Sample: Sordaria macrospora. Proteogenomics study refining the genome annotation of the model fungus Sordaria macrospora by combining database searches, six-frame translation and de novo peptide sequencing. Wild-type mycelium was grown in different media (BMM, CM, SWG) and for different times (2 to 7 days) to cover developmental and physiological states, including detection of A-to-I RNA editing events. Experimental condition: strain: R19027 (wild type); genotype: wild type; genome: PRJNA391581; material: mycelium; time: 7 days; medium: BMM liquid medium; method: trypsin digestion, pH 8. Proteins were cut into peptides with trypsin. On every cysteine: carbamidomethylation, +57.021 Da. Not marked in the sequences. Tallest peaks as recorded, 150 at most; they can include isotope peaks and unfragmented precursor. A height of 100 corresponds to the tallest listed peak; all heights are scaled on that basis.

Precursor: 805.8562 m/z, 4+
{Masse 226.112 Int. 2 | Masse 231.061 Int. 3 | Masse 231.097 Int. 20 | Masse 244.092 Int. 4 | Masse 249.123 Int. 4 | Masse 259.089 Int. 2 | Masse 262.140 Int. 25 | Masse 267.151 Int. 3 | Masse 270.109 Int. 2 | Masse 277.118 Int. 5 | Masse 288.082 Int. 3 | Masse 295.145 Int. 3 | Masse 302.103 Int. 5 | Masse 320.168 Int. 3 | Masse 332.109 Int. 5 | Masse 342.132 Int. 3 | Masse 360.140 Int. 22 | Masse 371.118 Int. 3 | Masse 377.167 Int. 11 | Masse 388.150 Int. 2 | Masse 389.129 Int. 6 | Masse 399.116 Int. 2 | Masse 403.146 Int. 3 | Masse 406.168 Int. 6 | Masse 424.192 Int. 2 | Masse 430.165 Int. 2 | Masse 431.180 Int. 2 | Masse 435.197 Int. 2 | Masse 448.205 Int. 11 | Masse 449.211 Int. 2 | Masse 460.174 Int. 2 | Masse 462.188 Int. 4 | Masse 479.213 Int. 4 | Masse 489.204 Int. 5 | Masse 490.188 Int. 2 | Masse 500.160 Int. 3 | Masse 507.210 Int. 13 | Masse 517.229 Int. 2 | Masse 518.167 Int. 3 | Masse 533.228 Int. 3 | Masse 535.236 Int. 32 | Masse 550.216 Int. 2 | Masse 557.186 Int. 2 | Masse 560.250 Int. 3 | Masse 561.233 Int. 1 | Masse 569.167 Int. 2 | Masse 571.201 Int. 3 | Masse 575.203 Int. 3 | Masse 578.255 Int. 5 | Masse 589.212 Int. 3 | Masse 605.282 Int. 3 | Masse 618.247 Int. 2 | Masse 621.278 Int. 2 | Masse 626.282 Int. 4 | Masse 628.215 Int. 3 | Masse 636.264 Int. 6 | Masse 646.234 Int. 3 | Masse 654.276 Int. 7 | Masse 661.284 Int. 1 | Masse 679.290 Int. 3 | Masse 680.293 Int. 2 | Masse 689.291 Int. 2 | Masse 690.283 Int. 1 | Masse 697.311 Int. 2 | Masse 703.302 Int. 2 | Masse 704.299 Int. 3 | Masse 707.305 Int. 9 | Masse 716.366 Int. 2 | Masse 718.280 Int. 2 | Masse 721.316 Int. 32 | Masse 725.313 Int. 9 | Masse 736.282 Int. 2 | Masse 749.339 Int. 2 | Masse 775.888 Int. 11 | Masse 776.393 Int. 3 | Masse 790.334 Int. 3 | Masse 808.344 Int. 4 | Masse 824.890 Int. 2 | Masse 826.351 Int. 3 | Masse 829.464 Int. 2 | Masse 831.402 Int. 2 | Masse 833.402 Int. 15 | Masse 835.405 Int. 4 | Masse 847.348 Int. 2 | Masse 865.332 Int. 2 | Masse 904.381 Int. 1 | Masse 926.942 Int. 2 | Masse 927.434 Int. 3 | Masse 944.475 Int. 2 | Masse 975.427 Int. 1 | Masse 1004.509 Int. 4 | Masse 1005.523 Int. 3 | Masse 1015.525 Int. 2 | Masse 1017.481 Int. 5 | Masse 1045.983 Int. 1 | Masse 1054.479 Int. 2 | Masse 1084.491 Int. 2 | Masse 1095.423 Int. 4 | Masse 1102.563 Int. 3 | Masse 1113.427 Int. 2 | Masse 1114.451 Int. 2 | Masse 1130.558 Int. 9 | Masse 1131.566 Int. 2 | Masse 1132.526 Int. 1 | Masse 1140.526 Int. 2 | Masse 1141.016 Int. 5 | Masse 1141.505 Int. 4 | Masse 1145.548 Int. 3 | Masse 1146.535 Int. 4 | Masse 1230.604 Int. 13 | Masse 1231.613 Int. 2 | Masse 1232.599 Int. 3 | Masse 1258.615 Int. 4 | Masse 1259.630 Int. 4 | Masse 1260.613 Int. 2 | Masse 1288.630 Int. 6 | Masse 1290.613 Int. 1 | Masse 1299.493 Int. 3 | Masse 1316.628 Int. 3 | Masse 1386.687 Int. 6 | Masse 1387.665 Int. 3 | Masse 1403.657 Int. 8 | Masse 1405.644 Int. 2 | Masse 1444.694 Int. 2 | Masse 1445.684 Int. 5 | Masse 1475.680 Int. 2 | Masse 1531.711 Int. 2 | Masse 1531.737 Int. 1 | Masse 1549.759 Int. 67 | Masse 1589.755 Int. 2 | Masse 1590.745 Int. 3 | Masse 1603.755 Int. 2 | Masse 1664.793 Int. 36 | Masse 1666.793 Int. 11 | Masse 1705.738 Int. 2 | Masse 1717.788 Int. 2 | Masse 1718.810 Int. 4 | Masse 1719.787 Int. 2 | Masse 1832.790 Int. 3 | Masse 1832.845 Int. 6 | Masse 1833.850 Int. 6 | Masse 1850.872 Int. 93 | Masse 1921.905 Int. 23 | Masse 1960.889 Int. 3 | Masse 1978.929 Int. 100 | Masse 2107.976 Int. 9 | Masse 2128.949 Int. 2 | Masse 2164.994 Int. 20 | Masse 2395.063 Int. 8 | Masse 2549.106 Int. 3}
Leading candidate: TEEFFATDDGEGAWDYRPEGILWSADDK
Match confidence: firm
Modifications: none
Elemental formula: C144H198N34O51
Calculated mass: 3219.3945 Da
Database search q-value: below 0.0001
Source protein: Dipeptidyl-peptidase V (SMACR_04565, A0A8S9A5Q7)
Residues: 350-377
Order taken from the database: T1-E2, P18-E19, G20-L22, D27-K28
Peak annotations: 1978.929 [y17] | 1850.872 [y15] | 1549.759 [y13] | 1664.793 [y14] | 535.236 [y5] | 721.316 [y6] | 262.140 [y2] | 1921.905 [y16] | 360.140 [b3] | 231.097 [b2] | 2164.994 [y19] | 1230.604 [y11] | 507.210 [b4] | 448.205 [y4] | 377.167 [y3] | 707.305 [b6-H2O] | 2107.976 [y18] | 725.313 [b6] | 2395.063 [y21] | 654.276 [b5] | 1833.850 [y15-H2O M+1] | 1832.845 [y15-H2O] | 1386.687 [y12] | 636.264 [b5-H2O] | 389.129 [int(TDDG)] | 332.109 [int(TDD)] | 489.204 [b4-H2O] | 277.118 [int(EF)] | 626.282 [a5] | 808.344 [b7-H2O] | 1095.423 [b10-H2O] | 479.213 [a4] | 249.123 [int(EF-CO)] | 244.092 [int(GEG)] | 1004.509 [y9] | 295.145 [int(FF)] | 1299.493 [b12] | 288.082 [int(DDG)] | 342.132 [b3-H2O] | 267.151 [int(FF-CO)] | 2549.106 [y23-H2O] | 231.061 [int(DD)] | 403.146 [int(ATDD)] | 621.278 [int(WDYR)] | 1231.613 [y11 M+1] | 435.197 [int(DYR)] | 517.229 [y5-H2O] | 1140.526 [y20++] | 703.302 [y6-H2O] | 1113.427 [b10] | 1054.479 [y18++] | 431.180 [y4-NH3] | 449.211 [y4 M+1] | 1045.983 [y18-NH3++] | 1531.737 [y13-H2O]